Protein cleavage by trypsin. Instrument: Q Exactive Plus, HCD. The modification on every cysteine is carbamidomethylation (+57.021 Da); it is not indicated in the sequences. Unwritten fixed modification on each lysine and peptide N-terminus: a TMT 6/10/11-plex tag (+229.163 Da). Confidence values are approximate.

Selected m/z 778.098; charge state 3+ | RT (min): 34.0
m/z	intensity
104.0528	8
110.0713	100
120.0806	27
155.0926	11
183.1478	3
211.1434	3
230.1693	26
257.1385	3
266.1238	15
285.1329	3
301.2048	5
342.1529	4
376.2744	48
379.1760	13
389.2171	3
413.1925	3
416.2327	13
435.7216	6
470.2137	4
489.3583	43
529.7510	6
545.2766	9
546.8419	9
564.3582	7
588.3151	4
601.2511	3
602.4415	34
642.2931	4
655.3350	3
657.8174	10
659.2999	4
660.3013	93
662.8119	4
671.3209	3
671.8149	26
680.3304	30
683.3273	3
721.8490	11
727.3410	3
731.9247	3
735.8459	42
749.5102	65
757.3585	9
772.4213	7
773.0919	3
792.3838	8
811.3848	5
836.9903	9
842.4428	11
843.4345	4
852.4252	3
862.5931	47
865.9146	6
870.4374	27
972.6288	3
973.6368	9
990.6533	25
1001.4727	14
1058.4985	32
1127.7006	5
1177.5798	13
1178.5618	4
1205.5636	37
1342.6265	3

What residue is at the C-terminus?
Residue: lysine (K).

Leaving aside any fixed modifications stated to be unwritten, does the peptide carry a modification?
No, there is none to report.

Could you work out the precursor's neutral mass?
Multiplying (m/z − 1.00728) by 3 gives a neutral mass of 2331.272 Da.

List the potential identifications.
ADEDPIMGFHQIFLLK [99%]

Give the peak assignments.
M immonium at 104.0528, H immonium at 110.0713, F immonium at 120.0806, internal-PI-CO at 183.1478, internal-PI at 211.1434, intact tag at 230.1693, internal-FH-CO at 257.1385, internal-HQ at 266.1238, internal-FH at 285.1329, b1 at 301.2048, internal-GFH at 342.1529, y1 at 376.2744, internal-QIF at 389.2171, internal-FHQ at 413.1925, b2 at 416.2327, internal-GFHQ at 470.2137, y2 at 489.3583, b3 at 545.2766, y7++ at 564.3582, y3 at 602.4415, b4-H2O at 642.2931, b4 at 660.3013, b10-H2O++ at 662.8119, b10++ at 671.8149, internal-PIMGFH at 683.3273, y10++ at 731.9247, b11++ at 735.8459, y4 at 749.5102, b5 at 757.3585, p-NH3+++ at 772.4213, b12++ at 792.3838, y12++ at 836.9903, a6 at 842.4428, b6-H2O at 852.4252, y5 at 862.5931, b13++ at 865.9146, b6 at 870.4374, y6 at 990.6533, b7 at 1001.4727, b8 at 1058.4985, y7 at 1127.7006, b9 at 1205.5636, b10 at 1342.6265

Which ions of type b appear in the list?
b1, b2, b3, b4, b5, b6, b7, b8, b9, b10, b11, b12 and b13.

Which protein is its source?
Nuclear transport factor 2 (NUTF2, F1NLL4), residues 91 to 106; the same sequence is also encoded elsewhere (other genes: 1).

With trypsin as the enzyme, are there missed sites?
None present.